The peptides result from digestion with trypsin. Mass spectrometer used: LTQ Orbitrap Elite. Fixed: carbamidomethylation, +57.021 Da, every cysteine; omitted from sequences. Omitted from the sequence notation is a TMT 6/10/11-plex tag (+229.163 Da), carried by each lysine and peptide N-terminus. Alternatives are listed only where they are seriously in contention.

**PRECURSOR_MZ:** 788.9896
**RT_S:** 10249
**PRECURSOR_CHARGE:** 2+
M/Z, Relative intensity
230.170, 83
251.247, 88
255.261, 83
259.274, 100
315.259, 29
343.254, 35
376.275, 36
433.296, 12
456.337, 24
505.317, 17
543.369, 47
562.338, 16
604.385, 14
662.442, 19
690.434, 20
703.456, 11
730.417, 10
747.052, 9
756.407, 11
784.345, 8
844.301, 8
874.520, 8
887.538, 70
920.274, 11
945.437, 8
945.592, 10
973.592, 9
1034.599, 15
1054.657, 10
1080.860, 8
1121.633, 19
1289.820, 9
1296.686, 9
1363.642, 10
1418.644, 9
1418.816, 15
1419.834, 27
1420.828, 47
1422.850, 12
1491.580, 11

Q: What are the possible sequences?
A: LLSFPSVVEK
Probability: 99%

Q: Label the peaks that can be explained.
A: 230.170 = cleaved tag | 887.538 = y(6)+ | 543.369 = b(3)+ | 376.275 = y(1)+ | 343.254 = b(1)+ | 315.259 = a(1)+ | 456.337 = b(2)+ | 690.434 = b(4)+ | 662.442 = a(4)+ | 1121.633 = y(8)+ | 505.317 = y(2)+ | 1034.599 = y(7)+ | 604.385 = y(3)+ | 703.456 = y(4)+ | 1054.657 = b(8)-H2O+ | 945.592 = a(7)+ | 973.592 = b(7)+ | 874.520 = b(6)+